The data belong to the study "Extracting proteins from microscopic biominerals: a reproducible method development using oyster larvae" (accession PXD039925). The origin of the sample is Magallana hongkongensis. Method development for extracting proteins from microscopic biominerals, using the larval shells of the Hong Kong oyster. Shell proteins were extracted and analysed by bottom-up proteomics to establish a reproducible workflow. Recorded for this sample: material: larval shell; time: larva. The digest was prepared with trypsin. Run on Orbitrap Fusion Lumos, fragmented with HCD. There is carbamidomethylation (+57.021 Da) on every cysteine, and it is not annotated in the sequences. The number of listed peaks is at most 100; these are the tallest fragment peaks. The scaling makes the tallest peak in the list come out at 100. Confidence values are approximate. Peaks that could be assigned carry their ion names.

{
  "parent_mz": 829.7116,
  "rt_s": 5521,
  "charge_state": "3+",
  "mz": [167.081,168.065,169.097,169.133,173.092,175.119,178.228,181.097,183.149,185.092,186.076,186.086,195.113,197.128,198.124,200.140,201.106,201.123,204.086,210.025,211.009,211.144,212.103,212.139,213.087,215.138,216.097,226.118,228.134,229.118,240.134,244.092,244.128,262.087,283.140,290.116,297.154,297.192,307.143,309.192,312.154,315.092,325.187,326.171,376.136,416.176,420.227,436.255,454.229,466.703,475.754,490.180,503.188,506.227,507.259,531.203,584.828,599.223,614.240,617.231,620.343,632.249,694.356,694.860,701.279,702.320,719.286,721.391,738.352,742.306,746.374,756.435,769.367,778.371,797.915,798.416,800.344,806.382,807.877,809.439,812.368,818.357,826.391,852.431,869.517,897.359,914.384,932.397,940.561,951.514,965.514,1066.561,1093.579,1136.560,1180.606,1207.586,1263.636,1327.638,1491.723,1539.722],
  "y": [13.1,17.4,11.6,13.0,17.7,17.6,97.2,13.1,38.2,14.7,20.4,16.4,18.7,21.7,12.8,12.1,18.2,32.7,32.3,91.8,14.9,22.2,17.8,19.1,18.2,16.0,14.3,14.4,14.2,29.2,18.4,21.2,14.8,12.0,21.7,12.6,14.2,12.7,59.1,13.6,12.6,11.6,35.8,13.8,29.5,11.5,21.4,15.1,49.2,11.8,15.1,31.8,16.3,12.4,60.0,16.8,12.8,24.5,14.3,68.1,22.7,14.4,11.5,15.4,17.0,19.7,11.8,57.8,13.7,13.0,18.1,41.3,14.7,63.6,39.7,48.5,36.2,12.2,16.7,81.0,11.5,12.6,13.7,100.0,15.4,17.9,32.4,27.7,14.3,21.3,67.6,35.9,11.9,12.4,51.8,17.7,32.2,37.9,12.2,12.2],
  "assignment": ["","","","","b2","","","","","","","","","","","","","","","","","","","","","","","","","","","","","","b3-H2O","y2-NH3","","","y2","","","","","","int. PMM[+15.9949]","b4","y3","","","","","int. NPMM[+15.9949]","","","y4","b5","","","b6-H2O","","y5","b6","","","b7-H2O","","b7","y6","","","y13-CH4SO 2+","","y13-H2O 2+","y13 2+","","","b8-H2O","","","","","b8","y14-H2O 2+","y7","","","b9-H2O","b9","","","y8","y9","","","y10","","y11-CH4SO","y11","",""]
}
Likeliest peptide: ATQDN[+0.9840]TSVNPMM[+15.9949]NTLMTLSLCK
How sure: moderate, 80%
Close rivals: ATQDN[+0.9840]TSVNPM[+15.9949]MNTLMTLSLCK [very low, 15%]
These differ only in where the modification sits.
Precursor neutral mass: 2486.113 Da